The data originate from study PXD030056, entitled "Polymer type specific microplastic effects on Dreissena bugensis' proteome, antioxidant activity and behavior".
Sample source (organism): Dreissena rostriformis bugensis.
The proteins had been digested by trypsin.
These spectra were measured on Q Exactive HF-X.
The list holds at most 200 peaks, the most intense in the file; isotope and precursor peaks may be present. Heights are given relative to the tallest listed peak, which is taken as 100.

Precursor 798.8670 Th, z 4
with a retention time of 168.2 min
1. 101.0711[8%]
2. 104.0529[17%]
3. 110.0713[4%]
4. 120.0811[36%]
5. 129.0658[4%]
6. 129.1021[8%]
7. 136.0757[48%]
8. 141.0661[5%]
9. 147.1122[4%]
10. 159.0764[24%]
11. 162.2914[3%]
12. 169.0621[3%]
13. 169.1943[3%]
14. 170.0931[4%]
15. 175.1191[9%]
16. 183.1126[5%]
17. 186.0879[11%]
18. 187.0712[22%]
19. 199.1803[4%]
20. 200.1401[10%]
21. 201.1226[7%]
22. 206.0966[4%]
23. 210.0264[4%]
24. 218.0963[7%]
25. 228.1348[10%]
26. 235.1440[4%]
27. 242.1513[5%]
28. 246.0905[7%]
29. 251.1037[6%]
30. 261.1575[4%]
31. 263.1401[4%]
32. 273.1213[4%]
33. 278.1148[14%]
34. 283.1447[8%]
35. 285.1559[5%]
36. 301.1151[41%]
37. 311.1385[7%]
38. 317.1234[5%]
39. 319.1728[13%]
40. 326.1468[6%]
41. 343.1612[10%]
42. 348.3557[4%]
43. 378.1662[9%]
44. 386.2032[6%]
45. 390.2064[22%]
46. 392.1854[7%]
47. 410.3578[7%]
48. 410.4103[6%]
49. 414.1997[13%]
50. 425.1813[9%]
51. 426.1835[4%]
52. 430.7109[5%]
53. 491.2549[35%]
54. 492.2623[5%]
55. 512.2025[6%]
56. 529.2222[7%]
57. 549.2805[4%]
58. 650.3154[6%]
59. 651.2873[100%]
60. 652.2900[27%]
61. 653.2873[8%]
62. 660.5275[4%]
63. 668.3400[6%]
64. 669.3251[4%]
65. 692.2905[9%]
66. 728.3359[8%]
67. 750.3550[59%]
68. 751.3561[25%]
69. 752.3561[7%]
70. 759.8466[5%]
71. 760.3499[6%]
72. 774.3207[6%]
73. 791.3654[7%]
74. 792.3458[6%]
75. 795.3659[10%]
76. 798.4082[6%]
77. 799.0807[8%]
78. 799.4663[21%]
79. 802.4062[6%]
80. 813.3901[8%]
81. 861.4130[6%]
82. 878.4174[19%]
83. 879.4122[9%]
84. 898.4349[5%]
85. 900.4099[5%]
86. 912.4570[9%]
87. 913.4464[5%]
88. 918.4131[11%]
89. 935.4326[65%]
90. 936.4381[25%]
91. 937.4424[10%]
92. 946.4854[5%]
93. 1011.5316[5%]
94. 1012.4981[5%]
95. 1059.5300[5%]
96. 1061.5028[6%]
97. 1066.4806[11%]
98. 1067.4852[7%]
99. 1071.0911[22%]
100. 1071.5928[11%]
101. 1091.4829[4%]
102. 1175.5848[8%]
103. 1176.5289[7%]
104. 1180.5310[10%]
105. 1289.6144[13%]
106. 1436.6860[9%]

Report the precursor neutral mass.
Subtract 1.00728 from the m/z and multiply the result by 4: 3191.439 Da.

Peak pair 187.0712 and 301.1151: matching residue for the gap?
Gap: 114.0439 | Match: asparagine (N) | Residue mass: 114.0429

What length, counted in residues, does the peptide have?
Its length is 28 residues.

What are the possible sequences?
DANLDYVVEYAHQALFYNMGQVC(cam)TAGSR, 99%

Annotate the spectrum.
Imm-Q 101.0711
Imm-M 104.0529
Imm-H 110.0713
Imm-F 120.0811
AG internal 129.0658
Imm-Y 136.0757
a2 159.0764
b2-H2O 169.0621
y1 175.1191
AN internal 186.0879
b2 187.0712
NL-CO internal 200.1401
NM-CO internal 218.0963
NL internal 228.1348
YV-CO internal 235.1440
NM internal 246.0905
LF internal 261.1575
YV internal 263.1401
a3 273.1213
YN internal 278.1148
FY-CO internal 283.1447
GQV internal 285.1559
b3 301.1151
FY internal 311.1385
y3 319.1728
y6++ 326.1468
NLD internal 343.1612
DYV internal 378.1662
a4 386.2032
y4 390.2064
b4 414.1997
FYN internal 425.1813
FYN internal isotope 426.1835
y8-H2O++ 430.7109
y5 491.2549
y5 isotope 492.2623
b5-NH3 512.2025
b5 529.2222
y6 651.2873
y6 isotope 652.2900
y6 2nd isotope 653.2873
b6 692.2905
y7 750.3550
y7 isotope 751.3561
y26++++ 752.3561
b13++ 759.8466
b13++ isotope 760.3499
b7-NH3 774.3207
b7 791.3654
b14++ 795.3659
y8 878.4174
y9-NH3 918.4131
y9 935.4326
y9 isotope 936.4381
y9 2nd isotope 937.4424
y10 1066.4806
y10 isotope 1067.4852
y11 1180.5310